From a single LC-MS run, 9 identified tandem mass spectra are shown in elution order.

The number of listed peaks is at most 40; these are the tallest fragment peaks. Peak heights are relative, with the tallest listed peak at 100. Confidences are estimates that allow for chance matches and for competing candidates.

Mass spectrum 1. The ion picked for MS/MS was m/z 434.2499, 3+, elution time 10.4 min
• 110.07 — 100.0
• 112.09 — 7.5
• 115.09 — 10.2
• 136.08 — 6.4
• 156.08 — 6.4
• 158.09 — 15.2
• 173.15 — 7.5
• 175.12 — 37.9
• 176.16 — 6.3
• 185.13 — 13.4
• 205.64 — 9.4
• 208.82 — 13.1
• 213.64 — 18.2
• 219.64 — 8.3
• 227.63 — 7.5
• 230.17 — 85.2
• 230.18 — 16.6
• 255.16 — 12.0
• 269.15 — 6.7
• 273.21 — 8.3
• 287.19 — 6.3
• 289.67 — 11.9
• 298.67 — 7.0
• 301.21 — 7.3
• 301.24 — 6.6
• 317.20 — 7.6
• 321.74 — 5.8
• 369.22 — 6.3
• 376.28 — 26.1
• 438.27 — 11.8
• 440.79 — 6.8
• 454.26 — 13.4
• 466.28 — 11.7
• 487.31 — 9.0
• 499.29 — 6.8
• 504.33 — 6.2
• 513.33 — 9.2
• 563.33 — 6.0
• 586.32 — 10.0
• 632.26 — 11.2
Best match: (tmt)-AHASAAPPPPR [99%]
Error: +2.2 ppm; Matched intensity: 58%; Backbone bonds with an ion: 8 of 10; Protein match: MLX-interacting protein (MLXIP, Q9HAP2); Taxon: Homo sapiens; Precursor neutral mass: 1299.728 Da
Labelled peaks: 110.07 is imm(H), 112.09 is imm(R-NH3), 158.09 is y1-NH3, 175.12 is y1, 219.64 is b2^2, 230.17 is cleaved tag, 255.16 is b3^2, 273.21 is a1, 289.67 is b4-H2O^2, 298.67 is b4^2, 301.21 is b1, 369.22 is y3, 438.27 is b2, 466.28 is y4, 563.33 is y5

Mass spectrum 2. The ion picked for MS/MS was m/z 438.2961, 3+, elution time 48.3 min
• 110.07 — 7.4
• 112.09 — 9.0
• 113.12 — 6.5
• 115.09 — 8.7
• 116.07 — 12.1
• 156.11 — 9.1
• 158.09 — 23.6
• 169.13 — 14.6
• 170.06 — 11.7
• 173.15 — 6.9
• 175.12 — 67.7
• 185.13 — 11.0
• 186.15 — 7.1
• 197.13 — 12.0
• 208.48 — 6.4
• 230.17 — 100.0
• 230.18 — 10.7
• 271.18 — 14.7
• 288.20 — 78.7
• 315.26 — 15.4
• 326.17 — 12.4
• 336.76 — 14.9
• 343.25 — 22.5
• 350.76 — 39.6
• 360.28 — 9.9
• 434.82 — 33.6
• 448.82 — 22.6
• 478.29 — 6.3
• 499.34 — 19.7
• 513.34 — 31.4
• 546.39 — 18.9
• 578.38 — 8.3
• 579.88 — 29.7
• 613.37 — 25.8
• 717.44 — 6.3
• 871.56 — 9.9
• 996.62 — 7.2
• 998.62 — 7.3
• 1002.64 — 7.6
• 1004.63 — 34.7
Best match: (tmt)-LK(tmt)PVELR [98%]
Error: +1.6 ppm; Matched intensity: 61%; Backbone bonds with an ion: 5 of 6; Precursor neutral mass: 1311.866 Da
Labelled peaks: 112.09 is imm(R-NH3), 158.09 is y1-NH3, 169.13 is PV-CO internal, 175.12 is y1, 197.13 is PV internal, 230.17 is cleaved tag, 271.18 is y2-NH3, 288.20 is y2, 315.26 is a1, 326.17 is PVE internal, 343.25 is b1, 350.76 is b2^2, 448.82 is b4^2, 513.34 is b5^2, 613.37 is y5

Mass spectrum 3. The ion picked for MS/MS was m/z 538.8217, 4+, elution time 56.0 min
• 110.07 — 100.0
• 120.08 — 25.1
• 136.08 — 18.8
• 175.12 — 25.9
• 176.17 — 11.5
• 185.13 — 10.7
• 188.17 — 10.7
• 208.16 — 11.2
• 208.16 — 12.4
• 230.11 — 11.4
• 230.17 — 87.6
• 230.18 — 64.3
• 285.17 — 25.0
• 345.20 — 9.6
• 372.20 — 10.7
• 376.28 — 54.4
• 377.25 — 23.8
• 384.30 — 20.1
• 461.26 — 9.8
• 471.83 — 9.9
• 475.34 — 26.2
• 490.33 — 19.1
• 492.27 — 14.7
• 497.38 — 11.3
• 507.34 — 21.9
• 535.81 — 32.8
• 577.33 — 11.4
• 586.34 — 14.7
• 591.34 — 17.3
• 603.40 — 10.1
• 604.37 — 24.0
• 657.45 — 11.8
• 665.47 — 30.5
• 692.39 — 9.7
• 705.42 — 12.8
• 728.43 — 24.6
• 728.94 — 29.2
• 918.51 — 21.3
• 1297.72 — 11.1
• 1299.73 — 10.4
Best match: (tmt)-RQSQLIDTLQHQVK(tmt) [90%]
Error: +2.2 ppm; Matched intensity: 37%; Backbone bonds with an ion: 5 of 13; Protein match: Uveal autoantigen with coiled-coil domains and ankyrin repeats (UACA, Q9BZF9); Taxon: Homo sapiens; Precursor neutral mass: 2151.258 Da
Labelled peaks: 110.07 is imm(H), 230.17 is cleaved tag, 376.28 is y1, 475.34 is y2, 535.81 is b7^2, 577.33 is b8-H2O^2, 586.34 is b8^2, 603.40 is y3

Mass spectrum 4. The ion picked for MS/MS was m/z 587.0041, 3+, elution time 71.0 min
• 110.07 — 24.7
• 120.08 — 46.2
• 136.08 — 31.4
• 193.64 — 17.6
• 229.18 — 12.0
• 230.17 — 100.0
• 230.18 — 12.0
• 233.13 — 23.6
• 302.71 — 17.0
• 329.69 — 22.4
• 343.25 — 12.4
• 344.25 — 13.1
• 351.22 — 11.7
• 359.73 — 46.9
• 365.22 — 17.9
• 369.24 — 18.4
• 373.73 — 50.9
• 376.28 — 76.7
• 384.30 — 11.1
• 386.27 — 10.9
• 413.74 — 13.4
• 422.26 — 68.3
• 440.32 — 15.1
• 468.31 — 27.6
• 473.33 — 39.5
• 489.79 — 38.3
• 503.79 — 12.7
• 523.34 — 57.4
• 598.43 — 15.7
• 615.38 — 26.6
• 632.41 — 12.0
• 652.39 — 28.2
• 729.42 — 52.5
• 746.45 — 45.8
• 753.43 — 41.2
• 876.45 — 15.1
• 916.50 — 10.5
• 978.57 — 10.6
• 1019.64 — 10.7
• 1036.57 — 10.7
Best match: (tmt)-RVFNPYTEFK(tmt) [99%]
Error: +2.0 ppm; Matched intensity: 66%; Backbone bonds with an ion: 8 of 9; Protein match: EF-hand domain-containing protein D2 (EFHD2, Q96C19); Taxon: Homo sapiens; Precursor neutral mass: 1757.990 Da
Labelled peaks: 120.08 is imm(F), 136.08 is imm(Y), 193.64 is b1^2, 230.17 is cleaved tag, 365.22 is b4-NH3^2, 373.73 is b4^2, 376.28 is y1, 386.27 is b1, 413.74 is b5-NH3^2, 422.26 is b5^2, 468.31 is b2-NH3, 503.79 is b6^2, 523.34 is y2, 615.38 is b3-NH3, 632.41 is b3, 652.39 is y3, 729.42 is b4-NH3, 746.45 is b4, 753.43 is y4, 916.50 is y5

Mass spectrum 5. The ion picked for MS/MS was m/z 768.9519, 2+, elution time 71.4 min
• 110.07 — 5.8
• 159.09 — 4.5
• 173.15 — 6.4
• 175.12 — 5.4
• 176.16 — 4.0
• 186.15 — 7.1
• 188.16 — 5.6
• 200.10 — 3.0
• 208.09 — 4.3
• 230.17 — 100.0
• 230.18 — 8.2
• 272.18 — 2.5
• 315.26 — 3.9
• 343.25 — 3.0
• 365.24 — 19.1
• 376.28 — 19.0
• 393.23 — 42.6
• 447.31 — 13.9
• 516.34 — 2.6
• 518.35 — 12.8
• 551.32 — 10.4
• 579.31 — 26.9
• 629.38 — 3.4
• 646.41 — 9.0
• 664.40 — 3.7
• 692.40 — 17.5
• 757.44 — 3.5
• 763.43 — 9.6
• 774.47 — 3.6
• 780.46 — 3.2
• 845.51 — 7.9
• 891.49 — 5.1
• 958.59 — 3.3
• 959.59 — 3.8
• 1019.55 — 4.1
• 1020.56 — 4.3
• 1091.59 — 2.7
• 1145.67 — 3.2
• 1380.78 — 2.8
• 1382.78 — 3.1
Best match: (tmt)-YWLAQQAAK(tmt) [99%]
Error: +1.7 ppm; Matched intensity: 82%; Backbone bonds with an ion: 8 of 8; Protein match: Large ribosomal subunit protein bL9m (MRPL9, Q9BYD2); Taxon: Homo sapiens; Precursor neutral mass: 1535.889 Da
Labelled peaks: 159.09 is imm(W), 200.10 is AQ internal, 230.17 is cleaved tag, 365.24 is a1, 376.28 is y1, 393.23 is b1, 447.31 is y2, 518.35 is y3, 551.32 is a2, 579.31 is b2, 629.38 is y4-NH3, 646.41 is y4, 664.40 is a3, 692.40 is b3, 757.44 is y5-NH3, 763.43 is b4, 774.47 is y5, 845.51 is y6, 891.49 is b5, 958.59 is y7, 959.59 is y7 iso1, 1019.55 is b6, 1020.56 is b6 iso1

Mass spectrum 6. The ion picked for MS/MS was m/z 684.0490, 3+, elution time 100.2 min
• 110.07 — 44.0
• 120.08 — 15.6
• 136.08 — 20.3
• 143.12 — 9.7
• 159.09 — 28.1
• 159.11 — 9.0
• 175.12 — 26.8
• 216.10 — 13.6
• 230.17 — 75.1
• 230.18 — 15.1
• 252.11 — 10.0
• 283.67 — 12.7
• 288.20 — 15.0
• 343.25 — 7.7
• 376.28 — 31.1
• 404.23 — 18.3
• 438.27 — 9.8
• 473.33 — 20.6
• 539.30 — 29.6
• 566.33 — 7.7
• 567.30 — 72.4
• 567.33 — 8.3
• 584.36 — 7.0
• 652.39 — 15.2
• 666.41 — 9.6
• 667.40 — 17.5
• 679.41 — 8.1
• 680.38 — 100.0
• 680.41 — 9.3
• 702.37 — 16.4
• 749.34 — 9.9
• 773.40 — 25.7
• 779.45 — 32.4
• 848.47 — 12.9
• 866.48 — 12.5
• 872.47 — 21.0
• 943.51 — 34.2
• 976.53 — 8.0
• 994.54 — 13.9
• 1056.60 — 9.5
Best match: (tmt)-SSYIVSQIAVAYHNIR [99%]
Error: +2.0 ppm; Matched intensity: 73%; Backbone bonds with an ion: 13 of 15; Protein match: Cell division cycle protein 23 homolog (CDC23, Q9UJX2); Taxon: Homo sapiens; Precursor neutral mass: 2049.125 Da
Labelled peaks: 110.07 is imm(H), 136.08 is imm(Y), 175.12 is y1, 216.10 is SQ internal, 230.17 is cleaved tag, 252.11 is HN internal, 288.20 is y2, 404.23 is b2, 539.30 is y4, 567.30 is b3, 652.39 is a4, 680.38 is b4, 702.37 is y5, 773.40 is y6, 779.45 is b5, 848.47 is b6-H2O, 866.48 is b6, 872.47 is y7, 943.51 is y8, 976.53 is b7-H2O, 994.54 is b7, 1056.60 is y9

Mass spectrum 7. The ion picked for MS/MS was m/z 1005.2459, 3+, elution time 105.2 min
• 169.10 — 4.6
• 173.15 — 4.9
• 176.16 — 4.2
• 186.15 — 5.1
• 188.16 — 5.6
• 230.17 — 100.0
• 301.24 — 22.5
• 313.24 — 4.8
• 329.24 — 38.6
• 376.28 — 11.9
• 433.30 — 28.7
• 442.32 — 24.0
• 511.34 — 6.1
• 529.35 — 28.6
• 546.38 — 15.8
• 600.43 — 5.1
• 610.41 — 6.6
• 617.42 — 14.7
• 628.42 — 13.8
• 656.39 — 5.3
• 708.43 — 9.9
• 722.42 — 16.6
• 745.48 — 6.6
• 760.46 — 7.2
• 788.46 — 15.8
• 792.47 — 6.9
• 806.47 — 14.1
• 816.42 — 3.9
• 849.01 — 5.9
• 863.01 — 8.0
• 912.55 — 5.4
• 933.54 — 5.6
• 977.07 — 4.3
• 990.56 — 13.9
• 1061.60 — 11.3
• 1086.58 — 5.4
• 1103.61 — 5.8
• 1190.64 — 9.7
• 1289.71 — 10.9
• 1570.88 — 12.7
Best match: (tmt)-VLSVC(cam)PSNK(tmt)PAIVEAGGMQALGK(tmt) [99%]
Error: +2.9 ppm; Matched intensity: 89%; Backbone bonds with an ion: 18 of 22; Protein match: Junction plakoglobin (JUP, P14923); Taxon: Homo sapiens; Precursor neutral mass: 3012.716 Da
Labelled peaks: 169.10 is PA internal, 230.17 is cleaved tag, 301.24 is a1, 329.24 is b1, 376.28 is y1, 433.30 is y2, 442.32 is b2, 511.34 is b3-H2O, 529.35 is b3, 546.38 is y3, 600.43 is a4, 610.41 is b4-H2O, 617.42 is y4, 628.42 is b4, 656.39 is PSNK(tmt) internal, 722.42 is b9^2, 745.48 is y5, 760.46 is a5, 788.46 is b5, 806.47 is b11^2, 863.01 is b12^2, 912.55 is b13^2, 933.54 is y7, 977.07 is b14^2, 990.56 is y8, 1061.60 is y9, 1086.58 is b8, 1190.64 is y10, 1289.71 is y11, 1570.88 is y14

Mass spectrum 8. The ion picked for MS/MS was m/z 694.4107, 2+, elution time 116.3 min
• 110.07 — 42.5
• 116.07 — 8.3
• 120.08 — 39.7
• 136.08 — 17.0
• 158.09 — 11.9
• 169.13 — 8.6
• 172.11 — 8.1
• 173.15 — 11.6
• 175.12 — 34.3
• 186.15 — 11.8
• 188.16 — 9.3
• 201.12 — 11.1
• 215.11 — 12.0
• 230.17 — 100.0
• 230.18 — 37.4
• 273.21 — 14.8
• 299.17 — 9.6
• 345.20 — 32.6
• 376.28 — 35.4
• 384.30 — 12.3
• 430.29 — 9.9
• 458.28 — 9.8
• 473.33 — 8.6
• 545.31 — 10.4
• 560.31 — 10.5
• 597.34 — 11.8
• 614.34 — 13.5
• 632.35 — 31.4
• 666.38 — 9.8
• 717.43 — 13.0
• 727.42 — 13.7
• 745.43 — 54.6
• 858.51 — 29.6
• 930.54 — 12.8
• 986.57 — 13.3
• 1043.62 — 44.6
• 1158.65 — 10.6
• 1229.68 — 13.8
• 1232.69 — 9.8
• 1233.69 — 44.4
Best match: (tmt)-DLSSLLQAVGR [99%]
Error: +2.5 ppm; Matched intensity: 54%; Backbone bonds with an ion: 8 of 10; Protein match: Exportin-6 (XPO6, Q96QU8); Taxon: Homo sapiens; Precursor neutral mass: 1386.807 Da
Labelled peaks: 158.09 is y1-NH3, 175.12 is y1, 215.11 is y2-NH3, 230.17 is cleaved tag, 299.17 is QAV internal, 345.20 is b1, 430.29 is a2, 458.28 is b2, 545.31 is b3, 614.34 is b4-H2O, 632.35 is b4, 717.43 is a5, 727.42 is b5-H2O, 745.43 is b5, 858.51 is b6, 930.54 is y9, 986.57 is b7, 1043.62 is y10

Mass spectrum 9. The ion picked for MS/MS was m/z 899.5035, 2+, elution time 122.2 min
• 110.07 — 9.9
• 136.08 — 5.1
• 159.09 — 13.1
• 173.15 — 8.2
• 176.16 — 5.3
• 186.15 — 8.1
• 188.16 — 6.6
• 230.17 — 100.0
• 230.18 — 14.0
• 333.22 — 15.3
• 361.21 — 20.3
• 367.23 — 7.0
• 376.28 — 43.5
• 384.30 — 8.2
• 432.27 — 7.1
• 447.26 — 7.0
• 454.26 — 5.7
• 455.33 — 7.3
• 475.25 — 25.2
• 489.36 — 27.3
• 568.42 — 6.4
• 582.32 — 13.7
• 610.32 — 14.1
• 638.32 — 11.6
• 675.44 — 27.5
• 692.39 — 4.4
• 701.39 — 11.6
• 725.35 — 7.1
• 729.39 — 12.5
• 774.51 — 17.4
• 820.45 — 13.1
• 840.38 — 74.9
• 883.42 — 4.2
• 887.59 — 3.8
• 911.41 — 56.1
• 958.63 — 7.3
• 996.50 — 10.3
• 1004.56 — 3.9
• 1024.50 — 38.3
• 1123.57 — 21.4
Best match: (tmt)-MNYSDAIVWLK(tmt) [99%]
Error: +1.3 ppm; Matched intensity: 78%; Backbone bonds with an ion: 10 of 10; Protein match: Asparagine--tRNA ligase, cytoplasmic (NARS1, O43776); Taxon: Homo sapiens; Precursor neutral mass: 1796.992 Da
Labelled peaks: 136.08 is imm(Y), 159.09 is imm(W), 230.17 is cleaved tag, 333.22 is a1, 361.21 is b1, 376.28 is y1, 447.26 is a2, 475.25 is b2, 489.36 is y2, 610.32 is a3, 638.32 is b3, 675.44 is y3, 725.35 is b4, 774.51 is y4, 840.38 is b5, 883.42 is a6, 887.59 is y5, 911.41 is b6, 958.63 is y6, 996.50 is a7, 1024.50 is b7, 1123.57 is b8

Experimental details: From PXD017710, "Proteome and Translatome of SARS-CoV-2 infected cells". Source organism: Homo sapiens. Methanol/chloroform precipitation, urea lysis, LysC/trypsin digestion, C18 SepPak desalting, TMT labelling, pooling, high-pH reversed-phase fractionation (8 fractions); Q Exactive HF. The sample: run type: fraction series; material: cells; fraction: 7. The protease used was trypsin. Mass spectrometer: Q Exactive HF. Fragmentation method: HCD.